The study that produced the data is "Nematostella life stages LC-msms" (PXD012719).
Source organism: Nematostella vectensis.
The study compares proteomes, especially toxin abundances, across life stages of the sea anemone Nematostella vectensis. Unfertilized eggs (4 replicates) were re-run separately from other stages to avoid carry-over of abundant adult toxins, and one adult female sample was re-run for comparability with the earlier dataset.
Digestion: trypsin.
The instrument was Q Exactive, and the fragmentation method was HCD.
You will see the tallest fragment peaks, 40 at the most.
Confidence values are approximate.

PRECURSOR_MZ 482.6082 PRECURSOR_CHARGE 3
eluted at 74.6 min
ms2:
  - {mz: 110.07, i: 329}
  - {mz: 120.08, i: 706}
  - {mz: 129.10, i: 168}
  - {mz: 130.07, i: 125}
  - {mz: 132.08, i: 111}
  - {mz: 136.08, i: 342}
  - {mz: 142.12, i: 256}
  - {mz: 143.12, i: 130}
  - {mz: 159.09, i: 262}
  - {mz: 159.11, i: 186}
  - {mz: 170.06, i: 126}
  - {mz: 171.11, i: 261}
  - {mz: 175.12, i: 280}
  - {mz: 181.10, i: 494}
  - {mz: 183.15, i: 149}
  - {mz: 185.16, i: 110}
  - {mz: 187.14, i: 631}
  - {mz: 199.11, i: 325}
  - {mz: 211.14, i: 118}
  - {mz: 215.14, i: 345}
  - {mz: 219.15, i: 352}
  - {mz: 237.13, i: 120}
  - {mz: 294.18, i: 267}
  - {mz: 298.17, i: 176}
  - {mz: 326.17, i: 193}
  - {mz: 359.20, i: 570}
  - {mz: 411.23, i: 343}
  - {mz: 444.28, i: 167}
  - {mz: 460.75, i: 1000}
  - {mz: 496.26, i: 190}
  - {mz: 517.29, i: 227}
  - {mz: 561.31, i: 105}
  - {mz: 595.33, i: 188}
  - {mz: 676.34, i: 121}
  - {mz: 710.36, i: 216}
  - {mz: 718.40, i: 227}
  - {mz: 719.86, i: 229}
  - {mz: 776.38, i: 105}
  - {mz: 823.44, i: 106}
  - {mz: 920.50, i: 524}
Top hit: LTPTLPLDVHPSR (99%)
PTMs: none
Molecular formula: C65H108N18O19
Monoisotopic mass: 1444.8038 Da
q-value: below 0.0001
From protein: Tripeptidyl-peptidase 2 (NEMVEDRAFT_v1g176183, A7T1C0)
Position in protein: 919-931
Observed mass: 1444.803 Da
Fragment annotation: H immonium at 110.07 | int. TP-CO at 171.11 | y1 at 175.12 | int. TP-H2O at 181.10 | int. LP-CO at 183.15 | a2 at 187.14 | int. TP at 199.11 | int. LP at 211.14 | b2 at 215.14 | int. VH at 237.13 | b3-H2O at 294.18 | y5^2+ at 298.17 | int. PLD at 326.17 | y3 at 359.20 | y11^3+ at 411.23 | y8^2+ at 460.75 | y4 at 496.26 | y9^2+ at 517.29 | y5 at 595.33 | y6 at 710.36 | y7 at 823.44 | y8 at 920.50